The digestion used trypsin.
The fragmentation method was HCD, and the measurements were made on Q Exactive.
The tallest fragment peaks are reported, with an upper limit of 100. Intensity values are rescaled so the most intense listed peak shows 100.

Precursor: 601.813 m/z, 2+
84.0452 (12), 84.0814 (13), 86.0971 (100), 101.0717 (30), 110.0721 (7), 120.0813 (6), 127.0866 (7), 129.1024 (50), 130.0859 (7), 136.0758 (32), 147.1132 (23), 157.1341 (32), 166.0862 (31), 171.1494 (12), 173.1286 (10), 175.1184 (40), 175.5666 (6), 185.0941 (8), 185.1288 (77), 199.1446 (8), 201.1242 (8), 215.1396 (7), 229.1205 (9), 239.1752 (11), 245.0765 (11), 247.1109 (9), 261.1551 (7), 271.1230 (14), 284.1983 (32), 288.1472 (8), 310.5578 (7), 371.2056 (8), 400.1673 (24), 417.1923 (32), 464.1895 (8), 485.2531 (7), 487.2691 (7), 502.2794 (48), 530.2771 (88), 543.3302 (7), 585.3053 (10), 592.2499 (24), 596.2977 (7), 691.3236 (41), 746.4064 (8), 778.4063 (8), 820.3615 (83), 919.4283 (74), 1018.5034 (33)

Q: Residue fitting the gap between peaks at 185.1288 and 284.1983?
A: The match is valine (V): gap 99.0695, residue mass 99.0684.

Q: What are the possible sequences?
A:
- LAVVEVQC[+57.0215]ER [0.99]

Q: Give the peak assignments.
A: 86.10 immonium L/I, 820.36 y6, 185.13 b2, 919.43 y7, 691.32 y5, 175.12 y1, 1018.50 y8, 157.13 a2, 284.20 b3, 101.07 immonium Q, 592.25 y4, 171.15 internal VV-CO, 84.05 immonium E-H2O, 229.12 internal VE, 464.19 y3, 201.12 internal VE-CO, 199.14 internal VV

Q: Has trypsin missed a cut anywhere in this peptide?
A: Zero.

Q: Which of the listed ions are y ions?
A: y1, y3, y4, y5, y6, y7 and y8.

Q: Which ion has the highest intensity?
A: The peak at m/z 86.0971 is immonium L/I: the immonium ion of leucine or isoleucine.